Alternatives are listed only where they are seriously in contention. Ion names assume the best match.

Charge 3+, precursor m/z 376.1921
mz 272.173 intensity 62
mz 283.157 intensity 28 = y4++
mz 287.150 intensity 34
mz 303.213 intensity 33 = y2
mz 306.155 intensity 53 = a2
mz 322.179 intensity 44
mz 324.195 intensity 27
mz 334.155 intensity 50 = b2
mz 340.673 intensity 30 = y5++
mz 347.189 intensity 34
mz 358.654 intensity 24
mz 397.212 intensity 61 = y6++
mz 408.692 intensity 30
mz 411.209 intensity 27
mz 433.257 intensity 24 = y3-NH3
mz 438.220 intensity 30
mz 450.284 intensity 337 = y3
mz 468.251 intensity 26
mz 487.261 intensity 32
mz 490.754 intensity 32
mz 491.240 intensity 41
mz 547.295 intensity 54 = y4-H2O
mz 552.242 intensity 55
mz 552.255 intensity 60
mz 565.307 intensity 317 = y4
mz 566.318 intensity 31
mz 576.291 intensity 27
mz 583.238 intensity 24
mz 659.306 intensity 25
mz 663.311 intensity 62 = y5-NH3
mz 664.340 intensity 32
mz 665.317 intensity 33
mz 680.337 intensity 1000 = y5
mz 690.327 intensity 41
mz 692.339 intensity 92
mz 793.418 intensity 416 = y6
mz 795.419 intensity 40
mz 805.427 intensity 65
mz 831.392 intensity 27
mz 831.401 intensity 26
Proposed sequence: FWIDDFRK (firm, 99%)
Elemental formula: C55H75N13O13; Calculated monoisotopic mass: 1125.5607 Da; Organism: Candidatus Lokiarchaeum; Order not fixed by the main ion series: F1-W2, R7-K8

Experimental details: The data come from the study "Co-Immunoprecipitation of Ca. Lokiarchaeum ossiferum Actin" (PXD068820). Sample: Candidatus Lokiarchaeum ossiferum. Conditions of this sample: material: formaldehyde-crosslinked cell lysate; treatment: IgG beads (control); extract: immunoprecipitation, on-bead digest. Digested with trypsin. For these measurements the instrument was timsTOF HT.